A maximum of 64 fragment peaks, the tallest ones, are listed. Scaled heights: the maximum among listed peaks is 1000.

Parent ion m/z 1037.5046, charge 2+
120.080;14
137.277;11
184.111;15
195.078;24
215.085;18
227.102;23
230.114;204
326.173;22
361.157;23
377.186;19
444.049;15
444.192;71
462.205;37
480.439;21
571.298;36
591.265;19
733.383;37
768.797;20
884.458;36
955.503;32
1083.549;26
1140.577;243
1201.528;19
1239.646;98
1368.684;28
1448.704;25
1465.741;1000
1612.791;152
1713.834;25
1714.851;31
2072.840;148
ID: TQMTFPEVGQAALENGPQR
Certainty: 99%
PTMs: none | Error: -0.1 ppm | Explained intensity: 88% | Bonds covered: 11 of 18 | Source protein: Proton-coupled amino acid transporter-like protein pathetic isoform X1 (LOC113494023, A0A7E5VIC7) | Position in protein: 152-170 | Order not fixed by the main ion series: T1-Q2, A12-E14, N15-R19
Fragment assignments:
- 1465.74: y14
- 1140.58: y11
- 230.11: b2
- 1612.79: y15
- 1239.65: y12
- 444.19: b4-H2O
- 733.38: y14²⁺
- 462.21: b4
- 884.46: y8
- 571.30: y5
- 955.50: y9
- 1714.85: y16 isotope
- 1368.68: y13
- 1083.55: y10
- 1713.83: y16
- 1448.70: y14-NH3
- 227.10: PE internal
- 361.16: b3
- 326.17: PEV internal
- 591.27: b5-H2O
- 120.08: imm F

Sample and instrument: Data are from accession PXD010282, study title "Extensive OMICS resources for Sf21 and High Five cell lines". Species listed for the study: Spodoptera frugiperda and Trichoplusia ni. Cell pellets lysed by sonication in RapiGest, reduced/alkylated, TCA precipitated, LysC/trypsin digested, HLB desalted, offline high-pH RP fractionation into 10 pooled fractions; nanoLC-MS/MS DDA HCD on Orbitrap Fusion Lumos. Sample conditions: strain: High Five; material: cells; extract: tryptic peptides, high pH reversed-phase prefractionated; method: MaxQuant Andromeda peak list, HCD FTMS. Digest: trypsin. Charge deconvolution was applied to those fragments whose charge was readable.